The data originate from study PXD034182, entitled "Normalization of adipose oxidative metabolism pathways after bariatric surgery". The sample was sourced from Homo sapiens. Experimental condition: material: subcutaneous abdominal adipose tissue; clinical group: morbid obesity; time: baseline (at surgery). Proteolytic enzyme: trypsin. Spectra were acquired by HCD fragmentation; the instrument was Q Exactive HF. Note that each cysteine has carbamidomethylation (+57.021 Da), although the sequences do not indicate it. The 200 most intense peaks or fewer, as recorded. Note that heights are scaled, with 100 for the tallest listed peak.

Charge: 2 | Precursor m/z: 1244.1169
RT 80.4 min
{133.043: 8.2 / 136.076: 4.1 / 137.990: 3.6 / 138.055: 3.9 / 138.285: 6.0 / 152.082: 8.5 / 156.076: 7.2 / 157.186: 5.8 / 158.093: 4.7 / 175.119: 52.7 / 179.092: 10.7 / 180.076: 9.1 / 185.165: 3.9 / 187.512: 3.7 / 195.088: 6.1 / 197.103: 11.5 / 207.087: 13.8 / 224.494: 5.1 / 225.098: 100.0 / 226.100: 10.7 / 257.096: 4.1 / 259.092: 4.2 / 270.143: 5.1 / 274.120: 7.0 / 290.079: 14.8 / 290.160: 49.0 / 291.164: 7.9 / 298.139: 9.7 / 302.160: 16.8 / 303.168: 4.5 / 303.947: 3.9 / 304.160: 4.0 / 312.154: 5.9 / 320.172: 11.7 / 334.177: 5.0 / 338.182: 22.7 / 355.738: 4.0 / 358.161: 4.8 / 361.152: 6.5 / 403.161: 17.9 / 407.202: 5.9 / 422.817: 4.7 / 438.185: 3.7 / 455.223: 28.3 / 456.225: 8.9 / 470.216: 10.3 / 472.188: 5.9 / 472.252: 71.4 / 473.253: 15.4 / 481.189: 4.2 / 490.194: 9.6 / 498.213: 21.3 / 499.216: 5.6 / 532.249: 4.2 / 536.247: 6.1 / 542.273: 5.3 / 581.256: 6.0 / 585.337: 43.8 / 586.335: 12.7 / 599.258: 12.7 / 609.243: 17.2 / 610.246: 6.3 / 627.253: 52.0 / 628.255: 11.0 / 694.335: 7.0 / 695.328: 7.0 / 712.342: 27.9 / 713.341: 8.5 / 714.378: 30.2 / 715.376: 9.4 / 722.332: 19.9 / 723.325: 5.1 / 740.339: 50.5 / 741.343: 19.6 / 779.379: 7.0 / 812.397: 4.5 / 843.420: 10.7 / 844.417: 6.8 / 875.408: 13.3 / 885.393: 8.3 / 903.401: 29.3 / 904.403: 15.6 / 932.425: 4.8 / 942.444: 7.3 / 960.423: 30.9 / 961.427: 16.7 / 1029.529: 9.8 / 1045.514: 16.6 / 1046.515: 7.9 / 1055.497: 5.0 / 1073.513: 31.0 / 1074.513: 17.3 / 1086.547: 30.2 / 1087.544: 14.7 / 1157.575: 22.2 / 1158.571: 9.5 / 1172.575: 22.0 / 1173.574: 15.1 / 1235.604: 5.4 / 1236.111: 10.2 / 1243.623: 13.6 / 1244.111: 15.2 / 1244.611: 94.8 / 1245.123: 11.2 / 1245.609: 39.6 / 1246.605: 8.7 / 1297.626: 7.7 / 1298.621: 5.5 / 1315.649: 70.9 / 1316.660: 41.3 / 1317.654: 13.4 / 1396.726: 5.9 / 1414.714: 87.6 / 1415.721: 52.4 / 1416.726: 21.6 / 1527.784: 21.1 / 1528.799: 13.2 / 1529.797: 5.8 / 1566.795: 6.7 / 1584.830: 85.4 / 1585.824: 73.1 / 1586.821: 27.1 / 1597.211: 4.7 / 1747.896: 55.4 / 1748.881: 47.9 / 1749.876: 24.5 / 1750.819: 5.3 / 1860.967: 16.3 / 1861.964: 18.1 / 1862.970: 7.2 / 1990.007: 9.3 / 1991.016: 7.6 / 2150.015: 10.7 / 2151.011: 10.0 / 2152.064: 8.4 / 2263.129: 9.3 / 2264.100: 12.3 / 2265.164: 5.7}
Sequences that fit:
1) HSLCELYGIVASAGSVEELPAER (prob. 99%)
Modified residues: only the fixed ones
Chemical formula: C107H171N29O37S
Calculated monoisotopic mass: 2486.2111 Da
Cleavages seen: 18 of 22
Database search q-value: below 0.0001
Taxon: Homo sapiens
Neutral mass: 2486.219 Da
Fragment annotation: b2 = 225.098, y14 = 1414.714, y16 = 1584.830, y16 13C = 1585.824, y4 = 472.252, y13 = 1315.649, y17 = 1747.896, y1 = 175.119, y14 13C = 1415.721, b5 = 627.253, b6 = 740.339, y5 = 585.337, y13 13C = 1316.660, b9 = 1073.513, b8 = 960.423, y6 = 714.378, y10 = 1086.547, b7 = 903.401, y4-NH3 = 455.223, a6 = 712.342, y16 13C2 = 1586.821, b3 = 338.182, y11 = 1157.575, b10 = 1172.575, y14 13C2 = 1416.726, b4 = 498.213, y15 = 1527.784, b6-H2O = 722.332, b6 13C = 741.343, y18 13C = 1861.964, internal LCE = 403.161, b9 13C = 1074.513, b5-H2O = 609.243, b8 13C = 961.427, a9 = 1045.514, y18 = 1860.967, b7 13C = 904.403, y4 13C = 473.253, precursor 2+ = 1244.111, b10 13C = 1173.574, internal CE = 290.079, y10 13C = 1087.544, b2-H2O = 207.087, y13 13C2 = 1317.654, a7 = 875.408, y15 13C = 1528.799, a5 = 599.258, b3-H2O = 320.172, a2 = 197.103, b5 13C = 628.255, y7 = 843.420, b2 13C = 226.100, a4 = 470.216, precursor-NH3 2+ 13C = 1236.111, y9 = 1029.529, internal PAE = 298.139, internal SLCE = 490.194, y11 13C = 1158.571, y6 13C = 715.376, y19 = 1990.007, y21 = 2263.129, y4-NH3 13C = 456.225, a6 13C = 713.341, b7-H2O = 885.393, imm(C(cam)) = 133.043, a9 13C = 1046.515, y13-H2O = 1297.626, y19 13C = 1991.016, y18 13C2 = 1862.970, internal LC = 274.120, y7 13C = 844.417, y16-H2O = 1566.795, internal SLC = 361.152, b5-H2O 13C = 610.246, y15 13C2 = 1529.797, b4 13C = 499.216, y13-H2O 13C = 1298.621, precursor-NH3 2+ = 1235.604, b9-H2O = 1055.497, internal LYG = 334.177, internal VEE = 358.161, a8 = 932.425, y1-NH3 = 158.093, internal EE = 259.092, imm(Y) = 136.076, y2 = 304.160